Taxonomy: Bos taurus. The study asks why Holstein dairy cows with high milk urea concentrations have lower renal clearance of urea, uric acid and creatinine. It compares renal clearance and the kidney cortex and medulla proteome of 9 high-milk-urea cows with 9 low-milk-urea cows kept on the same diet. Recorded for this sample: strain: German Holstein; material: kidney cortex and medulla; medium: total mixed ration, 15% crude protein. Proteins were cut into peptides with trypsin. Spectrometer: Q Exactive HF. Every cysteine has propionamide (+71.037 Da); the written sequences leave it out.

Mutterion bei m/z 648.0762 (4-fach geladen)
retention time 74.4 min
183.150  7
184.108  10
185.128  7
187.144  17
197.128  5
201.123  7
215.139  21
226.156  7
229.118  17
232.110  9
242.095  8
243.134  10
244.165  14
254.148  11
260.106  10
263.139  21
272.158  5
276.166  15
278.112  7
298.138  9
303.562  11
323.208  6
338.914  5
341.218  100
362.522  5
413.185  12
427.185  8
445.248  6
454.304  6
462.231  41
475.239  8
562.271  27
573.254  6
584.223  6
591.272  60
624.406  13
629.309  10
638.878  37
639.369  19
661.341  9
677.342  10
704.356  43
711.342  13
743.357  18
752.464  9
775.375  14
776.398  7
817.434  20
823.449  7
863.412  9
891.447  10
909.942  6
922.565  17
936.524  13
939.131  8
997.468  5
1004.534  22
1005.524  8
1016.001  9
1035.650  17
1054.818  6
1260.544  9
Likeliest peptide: YPALTKPENQDIDWTLLEGETR, 90%
PTMs: none | Monoisotopic mass: 2588.2758 Da | Bonds covered: 8 of 21 | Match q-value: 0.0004 | From protein: Plastin-3 (PLS3, A7E3Q8) | Precursor neutral mass: 2588.276 Da | Order not shown by the fragments: Y1-L4, T5-D11, I12-D13, W14-T15, G19-E20, T21-R22
Annotated peaks: 276.166 (y2), 462.231 (y4), 591.272 (y5), 704.356 (y6), 817.434 (y7), 445.248 (b4), 629.309 (b11(2+)), 743.357 (b13(2+)), 573.254 (y5-18), 677.342 (b12-17(2+))
Apparently also in the isolation window: LDSLHPDLIYNVSWNR (3+, m/z 648.00): 229.118 (b2), 475.239 (y3), 562.271 (y4), 661.341 (y5), 1004.534 (b9)